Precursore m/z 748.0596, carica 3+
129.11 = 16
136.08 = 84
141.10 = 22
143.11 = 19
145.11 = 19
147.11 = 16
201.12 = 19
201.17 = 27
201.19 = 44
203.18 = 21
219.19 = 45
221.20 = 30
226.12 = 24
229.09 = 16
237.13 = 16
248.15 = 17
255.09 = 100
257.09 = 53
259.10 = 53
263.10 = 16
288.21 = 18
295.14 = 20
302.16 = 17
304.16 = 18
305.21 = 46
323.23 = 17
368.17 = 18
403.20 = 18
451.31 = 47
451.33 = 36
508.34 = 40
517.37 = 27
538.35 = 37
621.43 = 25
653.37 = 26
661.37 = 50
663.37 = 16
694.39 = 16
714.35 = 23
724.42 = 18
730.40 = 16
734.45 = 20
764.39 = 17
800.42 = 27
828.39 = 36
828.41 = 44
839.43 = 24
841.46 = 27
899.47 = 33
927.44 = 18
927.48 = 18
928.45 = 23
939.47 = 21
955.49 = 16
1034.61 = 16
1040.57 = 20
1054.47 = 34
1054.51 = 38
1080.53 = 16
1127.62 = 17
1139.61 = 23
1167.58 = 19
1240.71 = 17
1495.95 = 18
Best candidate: (itraq8)-AASEEFDLYAFN(deam)AGK(itraq8) (80%); else (itraq8)-AASEEFDLYAFNAGK(itraq8) picked at isotope +1 (15%)
Either deamidation, or the instrument picked a heavier isotope.
Measured neutral mass: 2241.157 Da
Assigned peaks (top candidate):
136.08,immonium Y
305.21,whole tag
451.33,y1
508.34,y2
663.37,b4
694.39,y4
841.46,y5
939.47,b6
1054.51,b7
1167.58,b8

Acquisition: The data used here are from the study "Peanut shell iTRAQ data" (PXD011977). Biological source: Arachis hypogaea. Conditions of this sample: run type: fraction series; material: shell; extract: high-pH reversed-phase peptide fraction; itraq channels: mixed treatment conditions. Enzyme used for proteolysis: trypsin. The mass spectrometer used for acquisition was TripleTOF 5600.